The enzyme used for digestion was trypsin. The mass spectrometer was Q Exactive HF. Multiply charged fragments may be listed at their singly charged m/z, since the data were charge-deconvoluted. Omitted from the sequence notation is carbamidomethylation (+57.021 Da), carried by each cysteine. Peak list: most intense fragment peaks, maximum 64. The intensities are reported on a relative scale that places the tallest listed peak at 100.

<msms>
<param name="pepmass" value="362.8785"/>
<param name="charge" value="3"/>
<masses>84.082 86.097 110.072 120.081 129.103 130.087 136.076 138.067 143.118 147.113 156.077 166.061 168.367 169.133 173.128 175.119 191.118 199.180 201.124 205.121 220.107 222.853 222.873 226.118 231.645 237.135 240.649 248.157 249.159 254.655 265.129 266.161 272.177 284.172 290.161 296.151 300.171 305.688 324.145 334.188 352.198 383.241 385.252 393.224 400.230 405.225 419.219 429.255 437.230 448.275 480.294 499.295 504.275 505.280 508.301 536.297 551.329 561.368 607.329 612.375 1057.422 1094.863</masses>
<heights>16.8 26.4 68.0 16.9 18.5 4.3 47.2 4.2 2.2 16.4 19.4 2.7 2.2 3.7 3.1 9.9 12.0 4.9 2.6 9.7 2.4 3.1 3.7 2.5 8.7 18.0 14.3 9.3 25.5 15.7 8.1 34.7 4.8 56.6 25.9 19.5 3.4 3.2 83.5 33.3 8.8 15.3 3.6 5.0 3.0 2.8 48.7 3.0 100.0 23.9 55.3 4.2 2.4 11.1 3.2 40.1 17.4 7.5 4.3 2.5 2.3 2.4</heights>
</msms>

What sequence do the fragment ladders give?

The precursor ion at m/z 362.8785 carries charge 3+, so its neutral mass is 1085.614 Da.

Start at 19.018 (water plus a proton) and follow the y series from the C-terminus:
y1 147.113: +128.095 = K
y2 284.172: +137.059 = H
y3 383.241: +99.069 = V
y4 480.294: +97.053 = P
y5 551.329: +71.035 = A
Beyond the last y ion, up to the whole peptide (MH+): 535.29 = an unassigned stretch

b fragments, read from the N-terminus, starting with one proton (1.007):
b2 324.145: +323.138 = tentatively H + W, order unknown
b3 437.230: +113.085 = L/I
b4 536.297: +99.067 = V
b5 607.329: +71.032 = A

These singly charged ions give only part of the sequence: <323.138>LVAPVHK. L = Leu or Ile.

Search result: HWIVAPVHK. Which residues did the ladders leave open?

Gap 323.138 -> HW (323.138)
The whole peptide comes to 1085.613 Da, against 1085.614 measured.

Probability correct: 99%
Peak labels: y1 147.113 | y2 284.172 | y3 383.241 | y4 480.294 | y4++ 240.649 | y5 551.329 | b2 324.145 | b3 437.230 | b4 536.297 | b5 607.329 | y1-H2O 129.103 | y1-NH3 130.087 | y2-H2O 266.161 | b3-H2O 419.219 | b7-H2O++ 393.224 | a2 296.151 | a4 508.301 | int. VH 237.135 | int. WI-CO 272.177 | int. WI 300.171 | int. PVH 334.188 | int. APVH 405.225 | imm(K-NH3) 84.082 | imm(L/I) 86.097 | imm(H) 110.072